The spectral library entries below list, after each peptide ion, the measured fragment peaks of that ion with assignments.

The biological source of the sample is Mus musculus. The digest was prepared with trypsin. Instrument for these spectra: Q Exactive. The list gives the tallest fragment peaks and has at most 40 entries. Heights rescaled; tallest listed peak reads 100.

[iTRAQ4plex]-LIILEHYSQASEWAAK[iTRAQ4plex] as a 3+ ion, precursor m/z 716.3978
110.071|100 "imm H",
120.081|19,
136.076|34 "imm Y",
145.108|35 "tag ion",
159.092|23 "imm W",
163.118|9,
175.119|16,
227.175|9 "int(II)",
230.198|10 "a1",
258.193|30 "b1",
267.109|8 "int(EH)",
291.215|80 "y1",
301.129|8 "int(HY)",
336.166|11,
357.262|12,
362.252|56 "y2",
364.161|22,
371.277|44 "b2",
432.277|61 "b6^2+",
433.289|45 "y3",
435.199|23,
451.244|10,
470.346|9,
484.362|58 "b3",
491.295|11,
513.809|11 "b7^2+",
538.275|10,
548.320|13 "b8-18^2+",
557.325|14 "b8^2+",
597.446|35 "b4",
599.391|11,
619.368|34 "y4",
675.361|8,
726.489|66 "b5",
748.413|11 "y5",
751.410|8,
835.443|25 "y6",
863.548|9 "b6",
906.482|18 "y7",
1121.571|16 "y9"
Estimated confidence: 99%

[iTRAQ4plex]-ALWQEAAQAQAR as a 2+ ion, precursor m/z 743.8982
110.071|37,
120.081|18,
136.076|31,
145.108|70 "tag ion",
158.092|18 "y1-17",
159.091|17 "imm W",
173.128|35,
175.119|82 "y1",
188.151|25 "a1",
201.123|41,
216.145|49 "b1",
218.161|27,
228.182|23,
246.156|41 "y2",
291.215|100,
301.200|15,
314.207|17,
322.188|18,
329.231|36 "b2",
388.266|74,
402.247|16,
420.257|14,
462.245|29,
475.300|16,
480.257|20,
514.315|17,
515.309|17 "b3",
521.305|45,
532.323|23,
561.315|22,
636.333|18 "y11^2+",
715.383|26 "y7",
837.450|17,
844.428|30 "y8",
908.490|22,
972.487|30 "y9",
1158.565|37 "y10",
1271.649|22 "y11",
1342.672|36,
1343.685|38
Estimated confidence: 99%

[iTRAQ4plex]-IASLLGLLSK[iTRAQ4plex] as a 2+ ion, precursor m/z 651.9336
110.071|19,
120.081|22,
136.075|35,
145.108|52 "tag ion",
175.119|30,
221.084|15,
221.128|16,
230.198|11 "a1",
249.123|14,
258.193|20 "b1",
291.214|100 "y1",
329.230|11 "b2",
341.018|32,
342.017|12,
359.028|28,
378.247|60 "y2",
398.251|23 "b3-18",
404.298|45,
410.153|14,
416.263|30 "b3",
438.284|18,
462.284|19,
491.331|32 "y3",
501.350|13 "a4",
511.336|29 "b4-18",
529.348|25 "b4",
628.416|14,
642.431|12 "b5",
661.436|58 "y5",
680.335|18,
687.393|15,
699.452|25 "b6",
707.385|29,
774.521|29 "y6",
793.423|23,
820.469|16,
911.543|24,
974.636|14 "y8",
1045.672|35 "y9",
1158.757|21
Estimated confidence: 99%

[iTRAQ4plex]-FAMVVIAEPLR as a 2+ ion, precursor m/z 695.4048
110.071|29,
120.081|27 "imm F",
136.076|11,
145.108|58 "tag ion",
145.114|12,
159.092|14,
175.119|54 "y1",
183.149|22 "int(PL-28)",
211.144|19 "int(PL)",
258.193|14,
264.182|11 "a1",
291.215|36,
292.178|23 "b1",
363.215|38 "b2",
368.229|42 "y3-17",
378.247|11,
385.256|62 "y3",
415.176|9,
466.261|23 "a3",
477.294|17,
494.256|63 "b3",
499.299|12,
529.347|10,
565.330|9 "a4",
585.336|20 "y5",
589.295|10,
593.324|43 "b4",
635.365|14,
692.393|25 "b5",
698.420|29 "y6",
797.490|53 "y7",
805.472|23 "b6",
807.401|9,
896.557|37 "y8",
1027.597|32 "y9",
1098.634|65 "y10",
1114.676|13,
1131.624|10,
1244.709|11,
1245.704|100
Estimated confidence: 99%

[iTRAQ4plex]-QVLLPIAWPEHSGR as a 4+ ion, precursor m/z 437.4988
110.071|22 "imm H",
120.081|29,
132.081|11,
136.076|53,
145.109|25 "tag ion",
158.092|15 "y1-17",
159.092|37 "imm W",
175.119|47 "y1",
183.149|61 "int(LP-28)",
187.087|15,
211.144|29 "int(LP)",
215.139|18,
228.619|10 "y4^2+",
230.129|15 "int(AW-28)",
232.141|12 "y2",
235.108|19,
258.123|10 "int(AW)",
273.168|54 "b1",
282.181|29 "int(PIA)",
291.215|38,
319.172|16 "y3",
322.187|96,
341.666|29 "y6^2+",
344.241|9 "a2",
372.236|78 "b2",
405.193|10,
426.193|16 "y7-17^2+",
456.231|39 "y4",
457.326|17 "a3",
485.320|81 "b3",
514.310|18,
585.273|16 "y5",
598.405|23 "b4",
662.280|12,
675.344|10,
682.327|100 "y6",
759.295|13,
776.322|33,
868.406|12 "y7",
939.443|25 "y8"
Estimated confidence: 99%